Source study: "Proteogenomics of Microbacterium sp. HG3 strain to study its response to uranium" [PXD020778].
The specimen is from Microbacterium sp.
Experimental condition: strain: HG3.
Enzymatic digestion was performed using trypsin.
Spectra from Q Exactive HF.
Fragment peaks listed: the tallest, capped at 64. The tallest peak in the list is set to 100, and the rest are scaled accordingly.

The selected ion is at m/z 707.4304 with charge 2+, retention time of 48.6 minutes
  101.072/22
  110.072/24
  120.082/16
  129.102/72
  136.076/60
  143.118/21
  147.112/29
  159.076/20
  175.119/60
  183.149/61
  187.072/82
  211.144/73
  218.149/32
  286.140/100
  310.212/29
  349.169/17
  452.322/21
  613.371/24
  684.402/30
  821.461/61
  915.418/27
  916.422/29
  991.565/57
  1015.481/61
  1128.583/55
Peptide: LPLVGIHAPVAQAK [almost certain]
PTMs: none
Elemental formula: C66H112N18O16
Calculated mass: 1412.8504 Da
Explained intensity: 47%
Bonds covered: 7 of 13
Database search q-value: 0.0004
Stretches of unproven order: L1-P2, L3-V4, G5-I6, P9-Q12
What each peak is:
* 211.144 = b2
* 129.102 = y1-H2O
* 183.149 = a2
* 821.461 = y8
* 991.565 = y10
* 218.149 = y2
* 684.402 = y7
* 310.212 = PLV internal
* 147.112 = y1
* 110.072 = immonium H
* 613.371 = y6
* 101.072 = immonium Q